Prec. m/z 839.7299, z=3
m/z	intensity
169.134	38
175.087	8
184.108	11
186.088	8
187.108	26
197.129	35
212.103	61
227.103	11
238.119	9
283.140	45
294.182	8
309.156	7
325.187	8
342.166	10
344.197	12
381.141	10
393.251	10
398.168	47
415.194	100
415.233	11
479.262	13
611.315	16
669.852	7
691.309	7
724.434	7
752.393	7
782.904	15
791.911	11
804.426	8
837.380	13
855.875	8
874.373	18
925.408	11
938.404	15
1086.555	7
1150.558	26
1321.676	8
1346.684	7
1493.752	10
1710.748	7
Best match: TGPDGKGM[+15.9949]NPPSYYTQPVPVPNAN
Est. probability: 60%
Neutral mass: 2516.168 Da
Ion assignments: 186.088 is y2-H2O, 238.119 is b3-H2O, 283.140 is int PNA, 294.182 is int PVP, 309.156 is int NPP, 325.187 is int QPV, 393.251 is int PVPV, 398.168 is y4-NH3, 415.194 is y4, 479.262 is int PVPNA, 611.315 is y6, 855.875 is b16++, 874.373 is b9, 1710.748 is b16

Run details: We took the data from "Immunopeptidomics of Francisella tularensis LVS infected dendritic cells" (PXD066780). The peptides went into the measurement without being digested by a protease. The peptides were measured on Q Exactive.